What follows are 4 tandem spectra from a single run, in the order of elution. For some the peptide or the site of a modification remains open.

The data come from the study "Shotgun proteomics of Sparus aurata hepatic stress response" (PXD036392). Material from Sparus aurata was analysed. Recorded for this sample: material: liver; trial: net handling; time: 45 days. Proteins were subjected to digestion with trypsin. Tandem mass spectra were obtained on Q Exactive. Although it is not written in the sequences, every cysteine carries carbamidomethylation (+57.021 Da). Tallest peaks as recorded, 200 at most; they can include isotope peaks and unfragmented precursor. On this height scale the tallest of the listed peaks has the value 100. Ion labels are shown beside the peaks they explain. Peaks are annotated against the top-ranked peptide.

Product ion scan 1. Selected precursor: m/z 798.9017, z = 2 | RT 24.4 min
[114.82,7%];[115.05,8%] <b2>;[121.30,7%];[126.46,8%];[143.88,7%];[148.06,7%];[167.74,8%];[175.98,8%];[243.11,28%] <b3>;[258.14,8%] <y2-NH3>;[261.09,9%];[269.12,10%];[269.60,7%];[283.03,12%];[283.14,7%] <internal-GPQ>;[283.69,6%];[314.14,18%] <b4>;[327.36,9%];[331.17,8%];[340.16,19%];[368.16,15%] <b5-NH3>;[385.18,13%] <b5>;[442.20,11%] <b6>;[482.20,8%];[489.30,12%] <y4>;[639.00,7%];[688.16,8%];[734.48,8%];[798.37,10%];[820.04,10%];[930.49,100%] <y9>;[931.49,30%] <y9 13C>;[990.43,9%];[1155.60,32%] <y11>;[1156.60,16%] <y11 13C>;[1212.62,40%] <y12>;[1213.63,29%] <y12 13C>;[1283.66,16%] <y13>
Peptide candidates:
- GGQAAGPQPSGAETIQK (0.90)
Modified residues: none
Bonds covered: 7 of 16
From protein: General vesicular transport factor p115 (USO1, A0A671WUZ8)
Residues: 9-25
Organism: Sparus aurata
Observed mass: 1595.789 Da
Specificity: one end was not made by the enzyme

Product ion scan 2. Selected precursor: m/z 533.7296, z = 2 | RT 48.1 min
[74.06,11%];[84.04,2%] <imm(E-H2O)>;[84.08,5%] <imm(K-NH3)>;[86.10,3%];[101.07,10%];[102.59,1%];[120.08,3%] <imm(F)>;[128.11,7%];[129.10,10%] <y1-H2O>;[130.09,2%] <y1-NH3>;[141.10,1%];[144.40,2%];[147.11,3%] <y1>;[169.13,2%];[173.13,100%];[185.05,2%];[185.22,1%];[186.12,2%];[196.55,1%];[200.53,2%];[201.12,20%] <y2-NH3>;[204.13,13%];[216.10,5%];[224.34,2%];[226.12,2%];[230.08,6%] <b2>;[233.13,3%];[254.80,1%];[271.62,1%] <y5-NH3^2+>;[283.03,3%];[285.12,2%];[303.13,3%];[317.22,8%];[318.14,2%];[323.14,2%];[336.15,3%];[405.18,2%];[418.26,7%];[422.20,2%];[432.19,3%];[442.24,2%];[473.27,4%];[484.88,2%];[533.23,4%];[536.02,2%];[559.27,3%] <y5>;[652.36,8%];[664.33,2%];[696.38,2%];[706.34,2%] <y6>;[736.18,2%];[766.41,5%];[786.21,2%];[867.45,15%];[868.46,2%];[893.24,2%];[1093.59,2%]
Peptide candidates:
- DNMFPEDAK (0.70)
Observed mass: 1065.445 Da

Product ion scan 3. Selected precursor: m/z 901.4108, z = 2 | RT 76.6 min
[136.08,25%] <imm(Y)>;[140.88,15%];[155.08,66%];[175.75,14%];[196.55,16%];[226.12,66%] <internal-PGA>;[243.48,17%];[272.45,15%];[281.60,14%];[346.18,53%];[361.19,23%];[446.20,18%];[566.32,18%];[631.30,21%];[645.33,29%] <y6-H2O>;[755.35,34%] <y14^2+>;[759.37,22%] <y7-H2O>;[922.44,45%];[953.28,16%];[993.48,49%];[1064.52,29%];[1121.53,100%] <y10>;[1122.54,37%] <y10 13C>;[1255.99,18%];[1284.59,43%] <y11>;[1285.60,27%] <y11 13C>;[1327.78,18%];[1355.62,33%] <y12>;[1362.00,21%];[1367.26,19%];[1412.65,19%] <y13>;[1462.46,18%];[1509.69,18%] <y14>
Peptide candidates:
- YEPGAYMNVNTNATTR (0.90)
Modified residues: none
Bonds covered: 5 of 15
From protein: Anion exchange protein (SLC4A1, A0A671YQ03)
Residues: 56-71
Organism: Sparus aurata
Observed mass: 1800.807 Da
Specificity: one end was not made by the enzyme

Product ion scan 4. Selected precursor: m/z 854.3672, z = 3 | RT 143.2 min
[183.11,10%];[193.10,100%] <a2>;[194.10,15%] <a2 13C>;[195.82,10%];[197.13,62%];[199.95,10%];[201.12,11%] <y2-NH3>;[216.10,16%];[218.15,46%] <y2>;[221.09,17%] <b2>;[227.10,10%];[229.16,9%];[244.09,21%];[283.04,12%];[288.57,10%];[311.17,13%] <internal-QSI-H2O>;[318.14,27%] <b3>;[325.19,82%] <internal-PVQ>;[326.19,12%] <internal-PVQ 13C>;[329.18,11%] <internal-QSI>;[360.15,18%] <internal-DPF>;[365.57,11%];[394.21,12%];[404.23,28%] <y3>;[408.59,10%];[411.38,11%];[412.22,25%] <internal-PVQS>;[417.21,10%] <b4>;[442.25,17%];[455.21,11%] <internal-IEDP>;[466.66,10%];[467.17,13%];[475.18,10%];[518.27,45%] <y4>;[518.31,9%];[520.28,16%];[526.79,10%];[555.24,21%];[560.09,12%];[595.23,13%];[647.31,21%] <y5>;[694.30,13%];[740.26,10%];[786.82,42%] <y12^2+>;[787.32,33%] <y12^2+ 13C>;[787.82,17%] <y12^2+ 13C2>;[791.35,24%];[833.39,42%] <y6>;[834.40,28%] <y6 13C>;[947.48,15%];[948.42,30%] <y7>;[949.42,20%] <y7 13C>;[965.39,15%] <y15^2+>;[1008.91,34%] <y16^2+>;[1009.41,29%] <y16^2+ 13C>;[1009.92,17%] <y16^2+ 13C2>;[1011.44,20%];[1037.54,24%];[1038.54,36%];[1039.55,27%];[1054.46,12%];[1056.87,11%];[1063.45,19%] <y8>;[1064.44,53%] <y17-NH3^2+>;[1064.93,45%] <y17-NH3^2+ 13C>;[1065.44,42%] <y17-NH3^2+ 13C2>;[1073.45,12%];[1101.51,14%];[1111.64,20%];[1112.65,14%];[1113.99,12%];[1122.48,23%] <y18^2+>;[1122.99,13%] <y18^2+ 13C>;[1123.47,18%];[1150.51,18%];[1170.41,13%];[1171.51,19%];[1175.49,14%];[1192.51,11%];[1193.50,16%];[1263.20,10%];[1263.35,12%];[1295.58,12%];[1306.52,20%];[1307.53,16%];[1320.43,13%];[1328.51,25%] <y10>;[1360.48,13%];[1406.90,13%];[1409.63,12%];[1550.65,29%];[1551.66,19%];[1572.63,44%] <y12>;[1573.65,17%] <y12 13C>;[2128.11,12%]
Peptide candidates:
- GYPVQSIEDPFDQDDWENWAK with a sodium ion in place of a proton (+21.982 Da) (unlocalised) (0.90)
From protein: Beta-enolase (ENO3, A0A671TZ14)
Residues: 193-213
Organism: Sparus aurata
Observed mass: 2560.080 Da